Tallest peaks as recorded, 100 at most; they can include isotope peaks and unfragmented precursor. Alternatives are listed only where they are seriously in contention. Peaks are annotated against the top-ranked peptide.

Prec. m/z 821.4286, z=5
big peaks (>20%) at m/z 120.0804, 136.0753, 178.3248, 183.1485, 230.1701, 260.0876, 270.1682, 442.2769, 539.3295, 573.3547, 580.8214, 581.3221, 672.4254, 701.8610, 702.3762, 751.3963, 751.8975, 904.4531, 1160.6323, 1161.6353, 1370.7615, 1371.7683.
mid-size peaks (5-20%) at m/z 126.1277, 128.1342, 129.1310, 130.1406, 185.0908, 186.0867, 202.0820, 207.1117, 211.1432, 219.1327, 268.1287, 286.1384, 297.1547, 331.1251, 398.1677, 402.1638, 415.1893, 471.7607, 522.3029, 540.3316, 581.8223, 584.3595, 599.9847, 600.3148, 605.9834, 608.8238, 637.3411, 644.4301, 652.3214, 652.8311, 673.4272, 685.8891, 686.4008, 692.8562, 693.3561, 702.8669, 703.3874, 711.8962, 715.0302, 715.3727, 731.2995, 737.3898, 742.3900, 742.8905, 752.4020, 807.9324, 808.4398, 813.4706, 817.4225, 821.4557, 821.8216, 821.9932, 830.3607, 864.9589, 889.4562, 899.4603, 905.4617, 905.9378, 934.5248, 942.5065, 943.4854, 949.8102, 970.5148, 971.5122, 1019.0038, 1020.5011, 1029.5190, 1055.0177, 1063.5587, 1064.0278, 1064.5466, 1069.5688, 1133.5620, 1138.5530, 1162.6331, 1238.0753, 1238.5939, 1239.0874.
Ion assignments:
ion	m/z
y2 +SL	219.13
y6	934.52
y8 +PE	1160.63
y8^2	580.82
y10 +PL	1370.76
y10^2	685.89
b5	672.43
b10	1069.57
b11^2 +F	608.82
b12^2 +G	637.34
b13^2 +E	701.86
b14^2 +V	751.40
b15^2 +L	807.93
b16^2 +N	864.96
y18-18^2	1064.55
b4-18	297.15
b11-17^2	600.31
b13-18^2	692.86
b13-17^2	693.36
b14-18^2	742.39
b17-18^2	899.46
b19-18^2	970.51
b21-17^2	1063.56
a5	644.43
int AGG	186.09
int GEV-18	268.13
int GEV	286.14
int PAGGD	398.17
int GGTK[+229.1629]	573.35
int PEK[+229.1629]	584.36
int PEK[+229.1629]TQ	813.47
int PEK[+229.1629]TQE	942.51
imm. F	120.08
cleaved tag	230.17
tag reporter	126.13
tag reporter	128.13
tag reporter	129.13
tag reporter	130.14
y8^2 isotope	581.32
y8^2 2nd isotope	581.82
b5 isotope	673.43
b14-18^2 isotope	742.89
b14^2 isotope	751.90
b14^2 2nd isotope	752.40
b15^2 isotope	808.44
y8 isotope	1161.64
y8 2nd isotope	1162.63
y10 isotope	1371.77
Potential peptides:
#1 VGGTK[+229.1629]PAGGDFGEVLNSAANASATTTEPLPEK[+229.1629]TQESL [90%]
PTMs: a TMT 6/10/11-plex tag on K5 and a TMT 6/10/11-plex tag on K32 | Chemical formula: C171[13C]8H290N44[15N]2O63 | Error: -1.1 ppm | Matched intensity: 55% | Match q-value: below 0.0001 | Organism: Homo sapiens | Observed mass: 4102.107 Da

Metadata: Material from Homo sapiens was analysed. Sample details: material: cultured cells. The sample was digested using trypsin. The fragmentation method was HCD, and the measurements were made on Orbitrap Fusion Lumos.